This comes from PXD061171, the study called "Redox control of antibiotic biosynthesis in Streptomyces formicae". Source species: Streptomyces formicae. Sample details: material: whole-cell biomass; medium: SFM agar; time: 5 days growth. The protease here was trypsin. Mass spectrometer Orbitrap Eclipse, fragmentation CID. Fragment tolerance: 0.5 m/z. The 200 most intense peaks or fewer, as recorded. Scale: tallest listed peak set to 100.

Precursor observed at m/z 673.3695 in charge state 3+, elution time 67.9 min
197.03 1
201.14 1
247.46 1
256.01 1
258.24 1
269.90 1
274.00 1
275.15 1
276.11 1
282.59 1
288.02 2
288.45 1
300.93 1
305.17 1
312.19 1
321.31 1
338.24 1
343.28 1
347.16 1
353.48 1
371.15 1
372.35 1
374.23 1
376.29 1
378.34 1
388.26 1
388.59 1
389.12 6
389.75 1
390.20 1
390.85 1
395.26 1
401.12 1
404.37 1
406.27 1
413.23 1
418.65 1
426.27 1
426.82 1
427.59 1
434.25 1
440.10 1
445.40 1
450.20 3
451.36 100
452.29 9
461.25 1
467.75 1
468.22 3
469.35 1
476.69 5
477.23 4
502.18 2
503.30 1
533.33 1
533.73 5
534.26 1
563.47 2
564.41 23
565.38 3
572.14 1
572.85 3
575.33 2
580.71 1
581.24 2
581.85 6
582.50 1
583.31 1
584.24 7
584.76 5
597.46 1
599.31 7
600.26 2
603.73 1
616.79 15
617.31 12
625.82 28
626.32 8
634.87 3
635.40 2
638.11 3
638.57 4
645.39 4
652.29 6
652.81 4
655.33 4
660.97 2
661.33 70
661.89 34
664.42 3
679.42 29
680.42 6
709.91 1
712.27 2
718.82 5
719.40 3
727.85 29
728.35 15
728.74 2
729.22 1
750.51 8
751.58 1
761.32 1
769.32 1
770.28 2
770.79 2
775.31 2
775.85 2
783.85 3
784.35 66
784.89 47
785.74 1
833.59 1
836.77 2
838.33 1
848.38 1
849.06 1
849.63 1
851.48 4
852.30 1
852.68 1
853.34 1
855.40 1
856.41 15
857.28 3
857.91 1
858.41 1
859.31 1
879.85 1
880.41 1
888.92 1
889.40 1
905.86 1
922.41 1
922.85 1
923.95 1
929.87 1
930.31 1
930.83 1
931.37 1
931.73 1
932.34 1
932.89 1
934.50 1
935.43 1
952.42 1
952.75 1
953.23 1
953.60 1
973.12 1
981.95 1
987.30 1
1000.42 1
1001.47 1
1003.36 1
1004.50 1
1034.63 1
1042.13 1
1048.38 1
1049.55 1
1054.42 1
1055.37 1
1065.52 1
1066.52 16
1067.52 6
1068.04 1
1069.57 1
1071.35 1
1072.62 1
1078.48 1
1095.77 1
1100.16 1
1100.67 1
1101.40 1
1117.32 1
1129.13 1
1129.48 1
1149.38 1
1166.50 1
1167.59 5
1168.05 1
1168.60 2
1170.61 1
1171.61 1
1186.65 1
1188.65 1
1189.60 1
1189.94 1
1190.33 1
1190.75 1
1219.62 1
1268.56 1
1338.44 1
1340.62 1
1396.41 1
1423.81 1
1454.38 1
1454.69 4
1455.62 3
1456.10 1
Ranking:
1. (+304.21)-YEDGSPITTADIK(+304.21) - near certain, 99%
Modified residues: a TMTpro tag on the N-terminus and a TMTpro tag on K13
Error: +0.1 ppm
Intensity explained: 63%
Backbone bonds with an ion: 8 of 12
Organism: Streptomyces formicae
Observed mass: 2017.087 Da
Residues the ladder does not order: Y1-D3, G4-S5, P6-I7
Ion assignments:
451.36	y1
564.41	y2
679.42	y3
750.51	y4
851.48	y5
581.85	y8++
712.27	b3
856.41	b5
1066.52	b7
1167.59	b8
584.24	b8++
634.87	b9++
1454.69	b11
727.85	b11++
784.35	b12++
572.85	y8-H2O++
575.33	b8-H2O++
661.33	b10-H2O++
718.82	b11-H2O++
616.79	y9-NH3++ or y9-H2O++
625.82	b9-H2O++ or y9++
452.29	y1 13C
565.38	y2 13C
680.42	y3 13C
751.58	y4 13C
852.30	y5 13C
857.28	b5 13C
1067.52	b7 13C
1455.62	b11 13C